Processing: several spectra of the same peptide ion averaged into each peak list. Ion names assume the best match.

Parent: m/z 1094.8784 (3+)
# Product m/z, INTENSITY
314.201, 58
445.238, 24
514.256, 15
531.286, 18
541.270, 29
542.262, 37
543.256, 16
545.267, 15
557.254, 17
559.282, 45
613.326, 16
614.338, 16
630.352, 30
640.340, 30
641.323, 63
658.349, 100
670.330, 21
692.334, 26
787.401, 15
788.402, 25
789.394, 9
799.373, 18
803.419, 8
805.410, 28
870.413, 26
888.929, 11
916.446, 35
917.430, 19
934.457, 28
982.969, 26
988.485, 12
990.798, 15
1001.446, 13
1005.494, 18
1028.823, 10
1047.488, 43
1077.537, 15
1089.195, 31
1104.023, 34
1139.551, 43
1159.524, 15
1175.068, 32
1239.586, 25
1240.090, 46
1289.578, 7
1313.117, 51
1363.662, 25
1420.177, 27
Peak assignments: b6 658.349; b6-NH3 641.323; b3 314.201; y23 2+ 1313.117; y22 2+ isotope 1240.090; b5 559.282; y18 2+ 1047.488; y20 2+ 1139.551; b5-NH3 542.262; b8-H2O 916.446; y19 2+ 1104.023; y21 2+ 1175.068; parent-NH3 3+ 1089.195; a6 630.352; b6-H2O 640.340; b5-H2O 541.270; b7 805.410; b8 934.457; y7 870.413; y17 2+ 982.969; y22 2+ 1239.586; b4 445.238; y5 670.330; b8-NH3 917.430; a5 531.286; b9 1005.494; y6 799.373; y4 557.254; b5-NH3 isotope 543.256; b7-H2O 787.401; y10 1159.524; y8 1001.446; y15 2+ 888.929
Candidate peptides:
#1 SLLMNVFEAAIETSYLVLESAMAELMNHR (99%)
Mods: none | Theoretical neutral mass: 3281.6134 Da | Explained intensity: 81% | Source protein: Cytochrome P450 71C3 (CYP71C3, P93703) | Position in protein: 322-350 | Species: Zea mays

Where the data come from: Sample from Zea mays. MS/MS fragmentation: CID.